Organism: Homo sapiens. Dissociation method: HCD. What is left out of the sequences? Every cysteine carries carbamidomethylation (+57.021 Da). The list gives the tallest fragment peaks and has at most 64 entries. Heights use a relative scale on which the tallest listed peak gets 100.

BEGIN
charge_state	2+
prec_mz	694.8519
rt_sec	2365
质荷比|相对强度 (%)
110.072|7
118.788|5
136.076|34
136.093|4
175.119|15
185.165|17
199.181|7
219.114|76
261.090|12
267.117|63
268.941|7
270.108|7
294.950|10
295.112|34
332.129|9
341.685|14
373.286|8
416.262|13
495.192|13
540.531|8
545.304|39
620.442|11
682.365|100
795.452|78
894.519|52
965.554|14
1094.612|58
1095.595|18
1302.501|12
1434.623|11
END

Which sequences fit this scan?
YMEAVIHEIQR
Certainty: very high

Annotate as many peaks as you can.
175.119 is y1 | 416.262 is y3 | 545.304 is y4 | 682.365 is y5 | 341.685 is y5²⁺ | 795.452 is y6 | 894.519 is y7 | 965.554 is y8 | 295.112 is b2 | 495.192 is b4 | 267.117 is a2 | 261.090 is internal-ME | 332.129 is internal-MEA | 110.072 is immonium H | 136.076 is immonium Y

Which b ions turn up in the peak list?
b2 and b4.

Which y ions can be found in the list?
y1, y3, y4, y5, y6, y7 and y8.

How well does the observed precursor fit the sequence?
The deviation from the calculated m/z of 694.8532 is -1.9 ppm.